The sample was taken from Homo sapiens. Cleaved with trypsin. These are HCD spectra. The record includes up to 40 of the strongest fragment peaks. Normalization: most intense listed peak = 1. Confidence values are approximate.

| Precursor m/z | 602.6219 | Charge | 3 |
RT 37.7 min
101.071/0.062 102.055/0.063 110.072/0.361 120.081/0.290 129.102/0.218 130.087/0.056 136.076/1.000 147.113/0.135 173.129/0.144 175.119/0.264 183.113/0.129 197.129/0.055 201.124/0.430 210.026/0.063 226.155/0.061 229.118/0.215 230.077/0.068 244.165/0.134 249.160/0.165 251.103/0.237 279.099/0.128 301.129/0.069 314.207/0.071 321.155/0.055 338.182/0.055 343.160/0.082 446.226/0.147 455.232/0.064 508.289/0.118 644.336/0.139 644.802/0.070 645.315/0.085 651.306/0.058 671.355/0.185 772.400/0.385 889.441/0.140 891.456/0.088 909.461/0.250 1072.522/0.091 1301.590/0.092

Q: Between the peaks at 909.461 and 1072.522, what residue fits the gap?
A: The spacing comes out at 163.061. That corresponds to tyrosine (Y), residue mass 163.063.

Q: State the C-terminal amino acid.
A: Arginine, symbol R.

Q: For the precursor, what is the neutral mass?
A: 1804.844 Da, i.e. (m/z − 1.00728) × 3.

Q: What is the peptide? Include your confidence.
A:
1) IDYLNDYHTYAVYR (0.99)

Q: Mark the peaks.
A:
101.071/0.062 [unassigned] 102.055/0.063 [unassigned] 110.072/0.361 [imm. H] 120.081/0.290 [unassigned] 129.102/0.218 [unassigned] 130.087/0.056 [unassigned] 136.076/1.000 [imm. Y] 147.113/0.135 [unassigned] 173.129/0.144 [unassigned] 175.119/0.264 [y_1] 183.113/0.129 [unassigned] 197.129/0.055 [unassigned] 201.124/0.430 [a_2] 210.026/0.063 [unassigned] 226.155/0.061 [unassigned] 229.118/0.215 [b_2] 230.077/0.068 [internal-ND] 244.165/0.134 [unassigned] 249.160/0.165 [unassigned] 251.103/0.237 [internal-DY-CO] 279.099/0.128 [internal-DY] 301.129/0.069 [internal-YH] 314.207/0.071 [unassigned] 321.155/0.055 [y_2-NH3] 338.182/0.055 [y_2] 343.160/0.082 [internal-LND] 446.226/0.147 [y_7-H2O²⁺] 455.232/0.064 [y_7²⁺] 508.289/0.118 [y_4] 644.336/0.139 [unassigned] 644.802/0.070 [unassigned] 645.315/0.085 [unassigned] 651.306/0.058 [y_10²⁺] 671.355/0.185 [y_5] 772.400/0.385 [y_6] 889.441/0.140 [unassigned] 891.456/0.088 [y_7-H2O] 909.461/0.250 [y_7] 1072.522/0.091 [y_8] 1301.590/0.092 [y_10]

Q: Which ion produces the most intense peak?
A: m/z 136.076: imm. Y, the immonium ion of tyrosine.